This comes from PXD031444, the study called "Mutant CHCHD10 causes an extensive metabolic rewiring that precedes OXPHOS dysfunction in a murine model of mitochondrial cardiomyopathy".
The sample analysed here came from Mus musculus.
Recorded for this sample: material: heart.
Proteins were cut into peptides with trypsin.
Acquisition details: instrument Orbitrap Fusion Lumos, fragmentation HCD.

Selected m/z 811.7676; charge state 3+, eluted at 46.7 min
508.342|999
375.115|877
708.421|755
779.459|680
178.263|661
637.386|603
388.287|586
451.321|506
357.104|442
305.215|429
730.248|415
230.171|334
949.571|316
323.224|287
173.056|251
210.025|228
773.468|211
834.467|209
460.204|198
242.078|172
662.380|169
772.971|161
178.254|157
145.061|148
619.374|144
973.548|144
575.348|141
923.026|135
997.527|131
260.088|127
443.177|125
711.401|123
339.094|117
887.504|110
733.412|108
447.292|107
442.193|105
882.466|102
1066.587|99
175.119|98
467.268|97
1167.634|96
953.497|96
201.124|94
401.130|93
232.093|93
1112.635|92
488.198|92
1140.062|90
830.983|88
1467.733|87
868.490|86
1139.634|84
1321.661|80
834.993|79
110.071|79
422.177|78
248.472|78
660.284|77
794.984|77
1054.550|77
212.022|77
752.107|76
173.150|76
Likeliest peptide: DGSDITANDK[TMTpro]YGLAAEGK[TMTpro] - secure
Molecular formula: C92[13C]14H171N23[15N]4O37
Protein: Myosin-binding protein C, cardiac-type (Mybpc3, O70468)
Protein positions: 45-62
Organism: Mus musculus
Observed mass: 2432.281 Da
Order taken from the database: D1-G2, N8-D9, G12-L13
Marked peaks: 508.342 y2, 375.115 b4, 708.421 y4, 779.459 y5, 637.386 y3, 451.321 y1, 357.104 b4-H2O, 305.215 whole tag, 949.571 y7, 173.056 b2, 773.468 y9++ isotope, 460.204 a5, 242.078 b3-H2O, 662.380 int. NDK[TMTpro], 772.971 y9++, 145.061 a2, 619.374 y3-H2O, 973.548 y13++, 923.026 y12++, 260.088 b3, 711.401 int. DK[TMTpro]Y, 887.504 y11++, 232.093 a3, 1112.635 y8, 488.198 b5, 1321.661 b10, 660.284 b7